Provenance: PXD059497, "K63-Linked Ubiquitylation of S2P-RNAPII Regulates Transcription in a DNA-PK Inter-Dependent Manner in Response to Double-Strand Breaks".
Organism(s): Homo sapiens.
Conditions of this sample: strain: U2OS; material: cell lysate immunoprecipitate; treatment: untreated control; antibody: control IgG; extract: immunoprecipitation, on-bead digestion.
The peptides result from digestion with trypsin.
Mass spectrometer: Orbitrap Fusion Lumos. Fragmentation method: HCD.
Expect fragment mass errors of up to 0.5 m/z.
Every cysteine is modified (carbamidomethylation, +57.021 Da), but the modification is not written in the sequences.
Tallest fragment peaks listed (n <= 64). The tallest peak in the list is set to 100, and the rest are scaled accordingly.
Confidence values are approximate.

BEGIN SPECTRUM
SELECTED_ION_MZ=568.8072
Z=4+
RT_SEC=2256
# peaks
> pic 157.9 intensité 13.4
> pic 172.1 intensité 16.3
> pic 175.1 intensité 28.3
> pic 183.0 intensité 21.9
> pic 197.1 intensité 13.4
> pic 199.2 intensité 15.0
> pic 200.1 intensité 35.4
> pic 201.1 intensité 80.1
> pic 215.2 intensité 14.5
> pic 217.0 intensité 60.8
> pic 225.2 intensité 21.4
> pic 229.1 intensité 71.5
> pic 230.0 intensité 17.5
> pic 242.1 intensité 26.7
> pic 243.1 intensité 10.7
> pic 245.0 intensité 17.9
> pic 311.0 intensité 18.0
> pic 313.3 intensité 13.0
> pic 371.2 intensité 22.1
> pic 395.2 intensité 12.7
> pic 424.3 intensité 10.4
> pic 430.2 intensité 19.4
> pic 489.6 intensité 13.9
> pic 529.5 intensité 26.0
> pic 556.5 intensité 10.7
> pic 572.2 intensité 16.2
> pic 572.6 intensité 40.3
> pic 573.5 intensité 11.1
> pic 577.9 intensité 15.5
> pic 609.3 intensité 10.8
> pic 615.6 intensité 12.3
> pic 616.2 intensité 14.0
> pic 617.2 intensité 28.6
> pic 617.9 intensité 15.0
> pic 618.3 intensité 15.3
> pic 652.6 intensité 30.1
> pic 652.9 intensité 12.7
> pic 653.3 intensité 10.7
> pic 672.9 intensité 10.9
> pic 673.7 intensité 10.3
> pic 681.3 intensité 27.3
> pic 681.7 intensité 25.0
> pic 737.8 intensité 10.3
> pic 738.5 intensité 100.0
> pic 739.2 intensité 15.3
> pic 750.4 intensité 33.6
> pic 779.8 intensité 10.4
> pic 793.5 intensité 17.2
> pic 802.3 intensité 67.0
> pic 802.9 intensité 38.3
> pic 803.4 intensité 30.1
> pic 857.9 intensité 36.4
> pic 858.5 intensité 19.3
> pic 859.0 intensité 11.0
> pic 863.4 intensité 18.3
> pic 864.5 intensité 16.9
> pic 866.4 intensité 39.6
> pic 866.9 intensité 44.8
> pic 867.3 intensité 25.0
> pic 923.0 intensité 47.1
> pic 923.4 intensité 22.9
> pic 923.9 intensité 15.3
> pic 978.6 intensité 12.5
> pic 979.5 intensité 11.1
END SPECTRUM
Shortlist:
1) VEAQLQELQVKFNEGERVR [near certain, 99%]
PTMs: none
Elemental formula: C98H162N30O32
Calculated mass: 2271.1971 Da
Intensity explained: 30%
Backbone bonds with an ion: 11 of 18
Source protein: Myosin-9 (MYH9, P35579)
Taxon: Homo sapiens
Precursor neutral mass: 2271.200 Da
Fragment ions:
m/z 201.1: a2
m/z 229.1: b2
m/z 802.3: y13²⁺
m/z 923.0: y15²⁺
m/z 866.9: y14²⁺
m/z 857.9: b15²⁺
m/z 617.2: y10²⁺
m/z 175.1: y1
m/z 681.3: y11²⁺
m/z 430.2: y3
m/z 616.2: y5
m/z 737.8: y12²⁺